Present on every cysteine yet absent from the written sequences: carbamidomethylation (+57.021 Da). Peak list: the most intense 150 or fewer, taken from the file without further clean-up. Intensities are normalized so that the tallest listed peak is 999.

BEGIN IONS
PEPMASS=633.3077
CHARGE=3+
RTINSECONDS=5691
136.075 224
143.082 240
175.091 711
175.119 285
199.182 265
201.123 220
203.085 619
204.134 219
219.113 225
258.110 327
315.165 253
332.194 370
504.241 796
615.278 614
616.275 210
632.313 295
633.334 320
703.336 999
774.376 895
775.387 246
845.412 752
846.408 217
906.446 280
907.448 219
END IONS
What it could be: {"MAFSLVQEFAAAQGDQGK": "90%"}
Elemental formula: C83H128N22O27S
Precursor mass error: -1.4 ppm
Stretches of unproven order: M1-A2, F3-E8, A12-Q13, G14-D15, G17-K18
Peak annotations: 143.082 AA internal, 175.091 a2, 201.123 SL internal, 203.085 b2, 204.134 y2, 219.113 AF internal, 258.110 QE internal, 315.165 y3-17, 332.194 y3, 504.241 y5, 615.278 y6-17, 616.275 y6-17 iso1, 703.336 y7, 774.376 y8, 845.412 y9, 846.408 y9 iso1, 906.446 b8, 907.448 b8 iso1

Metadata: Origin (species): Microbacterium sp. Sample details: strain: HG3. Proteins were subjected to digestion with trypsin. For these measurements the instrument was Q Exactive HF.